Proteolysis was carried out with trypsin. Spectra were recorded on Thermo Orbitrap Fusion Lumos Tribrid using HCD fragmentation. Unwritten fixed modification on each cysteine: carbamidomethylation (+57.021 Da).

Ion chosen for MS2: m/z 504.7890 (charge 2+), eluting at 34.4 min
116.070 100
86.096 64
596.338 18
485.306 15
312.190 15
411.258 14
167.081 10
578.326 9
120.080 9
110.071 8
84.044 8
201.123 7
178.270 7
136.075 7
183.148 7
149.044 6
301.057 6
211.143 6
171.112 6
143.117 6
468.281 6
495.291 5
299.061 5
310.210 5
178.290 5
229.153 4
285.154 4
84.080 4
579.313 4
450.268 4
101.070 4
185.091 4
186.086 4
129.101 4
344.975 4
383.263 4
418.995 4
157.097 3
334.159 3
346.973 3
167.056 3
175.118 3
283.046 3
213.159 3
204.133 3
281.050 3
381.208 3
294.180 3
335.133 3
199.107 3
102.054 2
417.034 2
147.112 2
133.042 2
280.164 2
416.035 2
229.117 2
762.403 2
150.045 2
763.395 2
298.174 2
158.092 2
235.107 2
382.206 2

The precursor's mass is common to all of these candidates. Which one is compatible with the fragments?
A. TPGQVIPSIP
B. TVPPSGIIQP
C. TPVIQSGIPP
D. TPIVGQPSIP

TPIVGQPSIP, choice D. b and y ions with a match: 4 for A, 3 for B, 4 for C and 7 for D.

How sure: 0.99
Fragment annotation:
  116.070 y1
  229.153 y2
  199.107 b2
  312.190 b3
  411.258 b4
  468.281 b5
  596.338 b6
  211.143 y2-H2O
  298.174 y3-H2O
  294.180 b3-H2O
  450.268 b5-H2O
  578.326 b6-H2O
  579.313 b6-NH3
  762.403 b8-H2O
  763.395 b8-NH3
  171.112 a2
  383.263 a4
  129.101 int VG-CO
  157.097 int VG
  158.092 int GQ-CO
  167.081 int PS-H2O
  185.091 int PS
  186.086 int GQ
  201.123 int SI
  213.159 int IV
  285.154 int VGQ
  310.210 int PIV
  382.206 int VGQP
  495.291 int PIVGQ
  84.044 immonium Q-NH3
  86.096 immonium L/I
  101.070 immonium Q